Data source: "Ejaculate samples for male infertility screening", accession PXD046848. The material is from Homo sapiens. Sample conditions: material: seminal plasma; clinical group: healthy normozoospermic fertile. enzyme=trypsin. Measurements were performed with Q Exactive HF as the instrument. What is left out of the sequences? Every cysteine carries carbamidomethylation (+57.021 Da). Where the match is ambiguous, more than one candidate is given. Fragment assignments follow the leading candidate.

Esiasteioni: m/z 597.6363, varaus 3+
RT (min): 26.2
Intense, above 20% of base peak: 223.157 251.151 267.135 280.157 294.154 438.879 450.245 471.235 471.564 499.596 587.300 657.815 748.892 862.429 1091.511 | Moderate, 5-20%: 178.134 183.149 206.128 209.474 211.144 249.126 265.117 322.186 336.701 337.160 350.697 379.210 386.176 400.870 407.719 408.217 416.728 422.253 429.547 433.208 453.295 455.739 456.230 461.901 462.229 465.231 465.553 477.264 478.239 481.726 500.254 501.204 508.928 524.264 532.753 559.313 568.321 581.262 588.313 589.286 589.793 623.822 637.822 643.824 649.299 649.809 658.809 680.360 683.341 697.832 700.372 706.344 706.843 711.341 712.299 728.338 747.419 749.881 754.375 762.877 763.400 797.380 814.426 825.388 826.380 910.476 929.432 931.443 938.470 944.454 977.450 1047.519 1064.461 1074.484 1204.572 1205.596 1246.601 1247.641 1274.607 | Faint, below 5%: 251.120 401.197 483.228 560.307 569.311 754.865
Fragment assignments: 267.135 -> y2, 477.264 -> y4, 747.419 -> y6, 862.429 -> y7, 977.450 -> y8, 1091.511 -> y9, 1204.572 -> y10, 251.151 -> b2, 322.186 -> b3, 450.245 -> b4, 587.300 -> b5, 294.154 -> b5^2, 350.697 -> b6^2, 814.426 -> b7, 407.719 -> b7^2, 465.231 -> b8^2, 657.815 -> b11^2, 706.344 -> b12^2, 762.877 -> b13^2, 249.126 -> y2-18, 1074.484 -> y9-17, 456.230 -> b8-18^2, 649.299 -> b11-17^2, 697.832 -> b12-17^2, 754.375 -> b13-17^2, 223.157 -> a2, 183.149 -> internal PL-28, 211.144 -> internal PL, 337.160 -> internal AQH, 379.210 -> internal QHL, 386.176 -> internal DRN, 483.228 -> internal DRNP, 501.204 -> internal NN(+0.98)DR, 706.843 -> b12^2 13C
Assignment: HLAQHLNN(+0.98)DRNPLFT
Est. probability: 98%
PTMs: deamidation on N8
Precursor mass error: +0.6 ppm
Bonds covered: 11 of 14
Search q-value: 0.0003
From protein: Semenogelin-1 (SEMG1, P04279)
Protein's organism: Homo sapiens
Neutral mass: 1789.887 Da